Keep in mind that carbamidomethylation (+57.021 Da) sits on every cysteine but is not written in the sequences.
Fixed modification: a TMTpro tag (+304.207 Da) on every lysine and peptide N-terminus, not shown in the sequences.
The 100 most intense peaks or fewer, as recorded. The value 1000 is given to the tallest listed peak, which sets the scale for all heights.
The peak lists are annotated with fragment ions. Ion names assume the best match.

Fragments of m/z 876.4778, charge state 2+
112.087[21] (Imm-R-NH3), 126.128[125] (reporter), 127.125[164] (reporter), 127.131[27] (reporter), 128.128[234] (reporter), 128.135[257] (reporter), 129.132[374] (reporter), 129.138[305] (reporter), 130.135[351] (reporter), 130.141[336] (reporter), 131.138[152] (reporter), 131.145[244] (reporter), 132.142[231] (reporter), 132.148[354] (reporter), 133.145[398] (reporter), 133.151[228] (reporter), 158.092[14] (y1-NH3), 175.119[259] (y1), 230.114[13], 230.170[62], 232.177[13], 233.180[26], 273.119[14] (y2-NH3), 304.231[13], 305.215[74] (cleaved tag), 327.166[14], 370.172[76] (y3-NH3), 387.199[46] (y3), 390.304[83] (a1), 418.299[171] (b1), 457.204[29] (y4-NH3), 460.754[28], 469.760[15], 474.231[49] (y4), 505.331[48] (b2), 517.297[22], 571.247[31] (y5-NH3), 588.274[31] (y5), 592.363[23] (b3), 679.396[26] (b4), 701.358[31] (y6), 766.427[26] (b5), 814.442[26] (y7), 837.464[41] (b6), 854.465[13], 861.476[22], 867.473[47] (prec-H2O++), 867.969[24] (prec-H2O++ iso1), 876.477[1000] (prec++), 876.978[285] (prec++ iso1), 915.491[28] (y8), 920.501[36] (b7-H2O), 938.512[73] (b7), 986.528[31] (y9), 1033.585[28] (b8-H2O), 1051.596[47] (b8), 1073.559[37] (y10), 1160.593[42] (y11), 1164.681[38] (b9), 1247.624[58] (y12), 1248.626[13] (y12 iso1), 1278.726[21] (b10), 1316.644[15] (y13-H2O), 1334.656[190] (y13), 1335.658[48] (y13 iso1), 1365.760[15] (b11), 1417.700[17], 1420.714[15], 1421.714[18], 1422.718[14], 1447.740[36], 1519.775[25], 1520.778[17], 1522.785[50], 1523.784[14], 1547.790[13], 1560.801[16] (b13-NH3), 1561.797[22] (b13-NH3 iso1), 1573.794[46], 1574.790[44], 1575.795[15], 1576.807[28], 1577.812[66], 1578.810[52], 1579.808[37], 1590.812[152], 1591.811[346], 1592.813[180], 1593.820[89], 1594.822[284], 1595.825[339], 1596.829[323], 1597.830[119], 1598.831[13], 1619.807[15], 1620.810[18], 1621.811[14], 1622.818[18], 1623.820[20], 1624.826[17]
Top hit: LSSSSATLLNSPDR [99%]
PTMs: only the fixed ones
Calculated mass: 1750.9386 Da
Precursor error: +1.4 ppm
Matched intensity: 72%
Protein's organism: Homo sapiens
Residues whose order the peaks leave open: P12-D13

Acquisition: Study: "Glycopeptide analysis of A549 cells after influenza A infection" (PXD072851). Sample conditions: organism: Homo sapiens; influenza A virus; strain: A549; material: cells; fraction: F13. Proteolysis was carried out with trypsin. Precursors were fragmented using HCD.